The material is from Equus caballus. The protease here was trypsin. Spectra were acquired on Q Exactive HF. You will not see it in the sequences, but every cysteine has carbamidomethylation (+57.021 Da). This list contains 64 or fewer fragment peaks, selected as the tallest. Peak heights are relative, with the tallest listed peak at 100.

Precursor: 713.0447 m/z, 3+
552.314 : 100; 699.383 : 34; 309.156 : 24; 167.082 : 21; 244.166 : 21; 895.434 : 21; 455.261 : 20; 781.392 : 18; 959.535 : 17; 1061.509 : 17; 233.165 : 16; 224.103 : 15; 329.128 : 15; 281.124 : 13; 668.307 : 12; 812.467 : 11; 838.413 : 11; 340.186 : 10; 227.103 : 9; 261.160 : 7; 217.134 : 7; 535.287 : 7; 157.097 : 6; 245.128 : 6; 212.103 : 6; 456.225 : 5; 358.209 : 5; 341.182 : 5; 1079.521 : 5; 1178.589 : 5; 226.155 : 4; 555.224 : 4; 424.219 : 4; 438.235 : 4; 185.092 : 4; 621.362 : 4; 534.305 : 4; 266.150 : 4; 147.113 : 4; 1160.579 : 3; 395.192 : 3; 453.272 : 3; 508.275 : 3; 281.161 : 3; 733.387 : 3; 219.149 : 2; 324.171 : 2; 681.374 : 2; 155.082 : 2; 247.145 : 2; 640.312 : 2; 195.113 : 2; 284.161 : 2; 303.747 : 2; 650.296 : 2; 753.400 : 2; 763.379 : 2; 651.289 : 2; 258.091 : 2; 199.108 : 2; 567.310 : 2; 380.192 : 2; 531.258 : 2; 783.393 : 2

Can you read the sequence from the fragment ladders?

Since the precursor at m/z 713.0447 has charge 3+, its neutral mass is 2136.112 Da.

y series, read from the C-terminus, beginning at water plus a proton (19.018):
y1 147.113: +128.095 = K
y2 244.166: +97.053 = P
y3 358.209: +114.043 = N
y4 455.261: +97.052 = P
y5 552.314: +97.053 = P
y6 699.383: +147.069 = F
y7 812.467: +113.084 = L/I
y8 959.535: +147.068 = F
MH+ - last y ion: 1177.58 = a stretch that the mass alone does not identify

b ions read from the N-terminal end; the starting point is a proton (1.007):
b2 258.091: +257.084 = a gap that may be C(+57.02) + P, or E + Q (this step gives no order)
b3 329.128: +71.037 = A
b5 555.224: +226.096 = a gap that may be E + P (this step gives no order)
b6 668.307: +113.083 = L/I
b7 781.392: +113.085 = L/I
b8 838.413: +57.021 = G
b9 895.434: +57.021 = G
b11 1079.521: +184.087 = a gap that may be P + S (this step gives no order)
b12 1178.589: +99.068 = V

Partial sequence: <257.084>A<226.096>LLGG<184.087>VFLFPPNPK. Leu and Ile weigh the same, so both are written L.

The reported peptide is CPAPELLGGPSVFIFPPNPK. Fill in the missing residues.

- C(cam)P: calculated 257.083, observed 257.084
- PE: calculated 226.095, observed 226.096
- PS: calculated 184.085, observed 184.087
Peptide mass: 2136.108 Da (calculated).

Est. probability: 0.99
Ion assignments:
m/z 147.113: y1+
m/z 155.082: int. GP
m/z 157.097: int. PS-CO
m/z 167.082: int. PS-H2O
m/z 185.092: int. PS
m/z 195.113: int. PP
m/z 199.108: int. PE-CO
m/z 212.103: int. PN
m/z 217.134: int. FP-CO
m/z 219.149: int. VF-CO
m/z 226.155: y2-H2O+
m/z 227.103: int. PE
m/z 233.165: int. FI-CO
m/z 244.166: y2+
m/z 245.128: int. FP
m/z 247.145: int. VF
m/z 258.091: b2+
m/z 261.160: int. FI
m/z 266.150: int. PAP
m/z 284.161: int. PSV
m/z 309.156: int. PPN
m/z 329.128: b3+
m/z 340.186: int. PEL
m/z 341.182: y3-NH3+
m/z 358.209: y3+
m/z 395.192: int. PAPE
m/z 438.235: y4-NH3+
m/z 453.272: int. PELL
m/z 455.261: y4+
m/z 456.225: int. FPPN
m/z 508.275: int. PAPEL
m/z 535.287: y5-NH3+
m/z 552.314: y5+
m/z 555.224: b5+
m/z 567.310: int. PELLGG
m/z 621.362: int. PAPELL
m/z 640.312: a6+
m/z 650.296: b6-H2O+
m/z 668.307: b6+
m/z 699.383: y6+
m/z 753.400: a7+
m/z 763.379: b7-H2O+
m/z 781.392: b7+
m/z 812.467: y7+
m/z 838.413: b8+
m/z 895.434: b9+
m/z 959.535: y8+
m/z 1061.509: b11-H2O+
m/z 1079.521: b11+
m/z 1160.579: b12-H2O+
m/z 1178.589: b12+